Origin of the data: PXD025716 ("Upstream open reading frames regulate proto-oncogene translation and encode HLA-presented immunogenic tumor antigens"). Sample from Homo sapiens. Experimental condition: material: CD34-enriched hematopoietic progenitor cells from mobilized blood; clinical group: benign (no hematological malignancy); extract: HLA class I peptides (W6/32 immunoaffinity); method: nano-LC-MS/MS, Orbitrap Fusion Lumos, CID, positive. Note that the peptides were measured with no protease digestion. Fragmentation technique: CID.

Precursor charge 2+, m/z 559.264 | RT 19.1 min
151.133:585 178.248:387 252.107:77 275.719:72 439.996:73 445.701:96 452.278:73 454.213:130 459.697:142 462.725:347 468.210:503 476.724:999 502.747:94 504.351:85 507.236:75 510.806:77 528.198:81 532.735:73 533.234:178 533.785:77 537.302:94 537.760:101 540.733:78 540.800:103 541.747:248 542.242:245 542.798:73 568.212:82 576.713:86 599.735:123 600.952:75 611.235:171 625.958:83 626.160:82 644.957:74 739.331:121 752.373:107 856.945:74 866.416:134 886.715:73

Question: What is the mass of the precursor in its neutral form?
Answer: Evaluating 2 × (m/z − 1.00728) gives 1116.513 Da.

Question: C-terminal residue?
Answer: Phenylalanine, i.e. F.

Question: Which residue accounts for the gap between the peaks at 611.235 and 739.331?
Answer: The gap equals 128.096 and corresponds to lysine (K), which has a residue mass of 128.095.

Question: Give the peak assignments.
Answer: {"252.107": "b(2)", "468.210": "b(8)-NH3^2", "476.724": "b(8)^2", "611.235": "b(5)", "739.331": "b(6)", "752.373": "y(6)", "866.416": "y(7)"}

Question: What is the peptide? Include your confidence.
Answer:
1) NHNMNKNVF (99%)

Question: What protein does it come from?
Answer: Disks large-associated protein 5 (DLGAP5, Q15398), residues 542 to 550.